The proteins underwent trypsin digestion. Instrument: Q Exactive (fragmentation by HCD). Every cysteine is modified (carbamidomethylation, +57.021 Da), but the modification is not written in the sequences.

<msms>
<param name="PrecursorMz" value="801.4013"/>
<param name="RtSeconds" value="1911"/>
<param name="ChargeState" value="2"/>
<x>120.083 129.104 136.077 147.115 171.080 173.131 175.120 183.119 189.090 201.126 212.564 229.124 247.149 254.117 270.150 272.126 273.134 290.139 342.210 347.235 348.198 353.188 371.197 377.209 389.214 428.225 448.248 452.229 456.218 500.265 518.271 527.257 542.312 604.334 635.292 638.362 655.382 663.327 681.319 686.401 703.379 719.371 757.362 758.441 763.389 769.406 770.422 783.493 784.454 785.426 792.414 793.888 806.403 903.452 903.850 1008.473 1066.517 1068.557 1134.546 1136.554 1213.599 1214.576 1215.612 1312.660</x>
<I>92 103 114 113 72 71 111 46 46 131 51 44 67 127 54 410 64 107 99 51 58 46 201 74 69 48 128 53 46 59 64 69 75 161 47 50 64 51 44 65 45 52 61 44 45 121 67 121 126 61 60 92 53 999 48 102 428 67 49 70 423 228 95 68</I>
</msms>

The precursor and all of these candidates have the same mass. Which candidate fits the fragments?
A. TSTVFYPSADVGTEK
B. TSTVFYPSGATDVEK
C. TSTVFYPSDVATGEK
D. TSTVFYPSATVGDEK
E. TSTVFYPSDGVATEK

E, i.e. TSTVFYPSDGVATEK. Count of matched b and y ions: 9 for A, 8 for B, 9 for C, 8 for D and 11 for E.

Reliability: high
Annotated peaks: F immonium = 120.083, y1-H2O = 129.104, Y immonium = 136.077, y1 = 147.115, b2-H2O = 171.080, int. TV-CO = 173.131, b2 = 189.090, int. TV = 201.126, int. VF = 247.149, b3-H2O = 272.126, b3 = 290.139, int. TVF = 348.198, b4-H2O = 371.197, y3 = 377.209, b4 = 389.214, y4 = 448.248, y9++ = 452.229, int. PSDGV = 456.218, b5-H2O = 518.271, int. PSDGVA = 527.257, y6 = 604.334, y7 = 719.371, y8 = 806.403, y9 = 903.452, y10 = 1066.517, b11-H2O = 1136.554, y11 = 1213.599, y12 = 1312.660